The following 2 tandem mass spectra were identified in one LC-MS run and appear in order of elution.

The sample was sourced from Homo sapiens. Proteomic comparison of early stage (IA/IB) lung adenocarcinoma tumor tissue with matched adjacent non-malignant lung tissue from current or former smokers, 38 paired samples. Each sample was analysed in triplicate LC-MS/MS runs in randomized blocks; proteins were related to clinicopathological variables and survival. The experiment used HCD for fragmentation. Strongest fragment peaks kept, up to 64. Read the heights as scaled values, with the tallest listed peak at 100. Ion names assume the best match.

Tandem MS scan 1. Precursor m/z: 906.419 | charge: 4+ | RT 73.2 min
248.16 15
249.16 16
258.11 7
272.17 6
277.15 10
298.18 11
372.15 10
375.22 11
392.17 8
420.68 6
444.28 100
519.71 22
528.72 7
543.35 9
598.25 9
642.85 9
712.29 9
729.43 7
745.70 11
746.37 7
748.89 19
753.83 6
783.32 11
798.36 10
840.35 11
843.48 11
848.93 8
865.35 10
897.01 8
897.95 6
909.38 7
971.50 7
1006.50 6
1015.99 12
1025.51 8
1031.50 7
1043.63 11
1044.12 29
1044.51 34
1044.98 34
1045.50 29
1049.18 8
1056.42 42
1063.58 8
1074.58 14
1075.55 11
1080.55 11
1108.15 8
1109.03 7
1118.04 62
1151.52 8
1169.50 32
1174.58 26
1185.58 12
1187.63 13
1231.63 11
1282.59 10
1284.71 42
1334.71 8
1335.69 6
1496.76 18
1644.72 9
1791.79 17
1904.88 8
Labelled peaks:
y2 +TK	248.16
y4 +PV	444.28
y5 +V	543.35
y6 +W	729.43
y7 +N	843.48
y11	1187.63
y12 +F	1334.71
y18^2	1015.99
y19^2 +G	1044.51
y20^2 +F	1118.04
y20^3	745.70
y21^2 +I	1174.58
y30^3	1049.18
y20-H2O^2	1109.03
int. PVT	298.18
Proposed peptide: [+42.0106]-M[+15.9949]SSNPEGGAGSELIFGGYDHSHFSGSLNWVPVTK [90%]

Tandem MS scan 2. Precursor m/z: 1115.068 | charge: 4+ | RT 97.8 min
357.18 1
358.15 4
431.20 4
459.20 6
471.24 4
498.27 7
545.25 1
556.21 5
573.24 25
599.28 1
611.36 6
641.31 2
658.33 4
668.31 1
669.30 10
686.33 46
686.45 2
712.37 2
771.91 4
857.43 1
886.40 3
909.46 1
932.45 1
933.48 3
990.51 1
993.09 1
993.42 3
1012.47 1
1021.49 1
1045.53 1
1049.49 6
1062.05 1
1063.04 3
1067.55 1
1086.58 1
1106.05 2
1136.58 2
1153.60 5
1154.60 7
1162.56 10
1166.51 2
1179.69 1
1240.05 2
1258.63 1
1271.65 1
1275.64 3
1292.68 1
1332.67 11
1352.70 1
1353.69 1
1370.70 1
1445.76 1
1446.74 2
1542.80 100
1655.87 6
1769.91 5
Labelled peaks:
y4	498.27
y5 +L	611.36
y7 +C[+57.0215]D	886.40
y8 +Y	1049.49
y10 +LL	1275.64
y11 +G	1332.67
y12 +I	1445.76
y13 +P	1542.80
y13^2	771.91
y14 +I	1655.87
y15 +N	1769.91
b10	1162.56
y10-NH3	1258.63
y11-NH3^2	658.33
int. GWN	358.15
int. GWNI	471.24
Proposed peptide: [+43.0058]-SGFQMNQLRGKKSC[+57.0215]HTGLGRSAGWNIPIGLLYC[+57.0215]DLPEPR [90%]